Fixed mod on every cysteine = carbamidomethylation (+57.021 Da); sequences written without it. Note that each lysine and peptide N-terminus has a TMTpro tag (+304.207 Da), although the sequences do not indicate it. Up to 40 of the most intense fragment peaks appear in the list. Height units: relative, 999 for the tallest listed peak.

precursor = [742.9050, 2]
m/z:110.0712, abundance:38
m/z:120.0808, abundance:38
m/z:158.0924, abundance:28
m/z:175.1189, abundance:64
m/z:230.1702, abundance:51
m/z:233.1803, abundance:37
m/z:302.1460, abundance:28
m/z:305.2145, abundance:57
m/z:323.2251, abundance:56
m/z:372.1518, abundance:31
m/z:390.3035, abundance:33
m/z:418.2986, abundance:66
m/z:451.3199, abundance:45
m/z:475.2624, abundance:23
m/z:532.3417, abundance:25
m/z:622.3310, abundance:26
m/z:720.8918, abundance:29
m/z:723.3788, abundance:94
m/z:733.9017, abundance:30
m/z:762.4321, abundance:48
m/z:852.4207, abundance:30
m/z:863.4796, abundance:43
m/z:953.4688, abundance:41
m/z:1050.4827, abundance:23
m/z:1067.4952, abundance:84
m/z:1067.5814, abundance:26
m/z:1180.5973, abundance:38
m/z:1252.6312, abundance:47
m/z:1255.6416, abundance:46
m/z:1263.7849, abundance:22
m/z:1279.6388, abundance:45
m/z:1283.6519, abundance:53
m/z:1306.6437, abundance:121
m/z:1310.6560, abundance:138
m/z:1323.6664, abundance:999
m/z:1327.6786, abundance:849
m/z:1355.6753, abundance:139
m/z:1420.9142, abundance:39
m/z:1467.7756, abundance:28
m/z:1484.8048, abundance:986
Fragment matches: y1 = 175.1189 | y5 = 475.2624 | y6 = 622.3310 | y7 = 723.3788 | y8 = 852.4207 | y9 = 953.4688 | b1 = 418.2986 | b2 = 532.3417 | b4 = 762.4321 | b5 = 863.4796 | y1-NH3 = 158.0924 | y3-NH3 = 302.1460 | y10-NH3 = 1050.4827 | a1 = 390.3035 | parent-H2O 2+ = 733.9017 | parent = 1484.8048 | imm. F = 120.0808 | cleaved tag = 305.2145
Top candidate: LNTETFGVSGR
Estimated confidence: confident, 99%
Mods: only the fixed ones; Formula: C58[13C]7H106N16[15N]2O21; Theoretical neutral mass: 1483.7955 Da; Explained intensity: 36%; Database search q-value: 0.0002; Source protein: LSM family member 14B (Lsm14b, A0A0G2JZY0); Observed mass: 1483.795 Da

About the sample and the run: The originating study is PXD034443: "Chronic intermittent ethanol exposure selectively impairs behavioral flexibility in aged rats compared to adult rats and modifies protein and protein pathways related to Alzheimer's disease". Source species: Rattus norvegicus. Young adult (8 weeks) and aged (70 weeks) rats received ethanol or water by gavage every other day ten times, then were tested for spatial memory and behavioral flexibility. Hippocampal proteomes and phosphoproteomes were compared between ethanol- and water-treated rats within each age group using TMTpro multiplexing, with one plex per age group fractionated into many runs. Conditions of this sample: material: hippocampus; time: aged (70 weeks old at start); tmt mix: ethanol gavage and water gavage rats; fraction: 4. Protein cleavage by trypsin. Which instrument? Q Exactive HF.